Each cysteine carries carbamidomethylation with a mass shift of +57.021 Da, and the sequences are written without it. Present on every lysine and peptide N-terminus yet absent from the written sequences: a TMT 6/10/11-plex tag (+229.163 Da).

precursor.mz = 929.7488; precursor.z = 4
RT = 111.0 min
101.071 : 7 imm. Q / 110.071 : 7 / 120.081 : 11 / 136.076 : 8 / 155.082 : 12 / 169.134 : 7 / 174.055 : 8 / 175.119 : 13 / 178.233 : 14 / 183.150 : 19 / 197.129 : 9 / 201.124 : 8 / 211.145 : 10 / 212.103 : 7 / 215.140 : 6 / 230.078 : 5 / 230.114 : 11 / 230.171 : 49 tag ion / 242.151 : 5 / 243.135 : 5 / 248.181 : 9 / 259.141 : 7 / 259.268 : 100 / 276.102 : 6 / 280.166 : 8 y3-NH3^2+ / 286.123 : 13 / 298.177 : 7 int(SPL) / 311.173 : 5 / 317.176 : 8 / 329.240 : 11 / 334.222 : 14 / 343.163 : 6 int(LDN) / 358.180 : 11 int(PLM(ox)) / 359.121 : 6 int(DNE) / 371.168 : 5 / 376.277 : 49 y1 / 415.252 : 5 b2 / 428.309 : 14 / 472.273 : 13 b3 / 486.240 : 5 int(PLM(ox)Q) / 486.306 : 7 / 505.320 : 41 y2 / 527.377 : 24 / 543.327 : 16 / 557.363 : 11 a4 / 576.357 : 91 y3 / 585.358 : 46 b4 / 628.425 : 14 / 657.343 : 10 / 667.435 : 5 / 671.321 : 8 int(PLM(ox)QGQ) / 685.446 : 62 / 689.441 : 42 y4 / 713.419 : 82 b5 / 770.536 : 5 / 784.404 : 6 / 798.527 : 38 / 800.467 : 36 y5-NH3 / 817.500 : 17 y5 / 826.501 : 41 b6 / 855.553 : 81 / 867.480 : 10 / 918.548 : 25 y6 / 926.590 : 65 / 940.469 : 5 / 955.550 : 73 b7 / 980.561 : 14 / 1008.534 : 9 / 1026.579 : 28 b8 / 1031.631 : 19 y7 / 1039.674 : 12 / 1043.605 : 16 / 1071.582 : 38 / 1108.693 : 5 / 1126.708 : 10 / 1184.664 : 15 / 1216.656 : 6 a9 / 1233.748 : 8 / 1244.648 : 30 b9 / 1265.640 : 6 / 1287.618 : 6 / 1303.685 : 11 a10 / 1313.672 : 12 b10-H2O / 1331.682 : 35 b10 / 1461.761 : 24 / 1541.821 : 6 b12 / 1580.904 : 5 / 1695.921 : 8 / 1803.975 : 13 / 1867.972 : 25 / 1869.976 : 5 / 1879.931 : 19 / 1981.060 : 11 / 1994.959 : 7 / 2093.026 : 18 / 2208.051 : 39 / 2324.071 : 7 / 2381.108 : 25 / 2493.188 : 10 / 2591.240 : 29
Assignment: GQGIQLEAW(diox)SPLM(ox)QGQLLDNEVLTQIAEK
Estimated confidence: fairly high, 90%
Alternatives: n/a
Calculated monoisotopic mass: 3714.9544 Da; Bond coverage: 17 of 28; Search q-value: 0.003; Source protein: Glyoxal reductase (yvgN, O32210); Protein positions: 181-209; Precursor neutral mass: 3714.966 Da; Order not fixed by the main ion series: G1-Q2, P11-L12, M13-V22

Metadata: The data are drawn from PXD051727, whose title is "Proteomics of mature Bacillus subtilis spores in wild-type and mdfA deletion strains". Organism: Bacillus subtilis PY79. The sample: strain: PY79; material: mature spores; extract: high pH reversed-phase peptide fraction; fraction: 5. Digestion: trypsin. For these measurements the instrument was Orbitrap Fusion.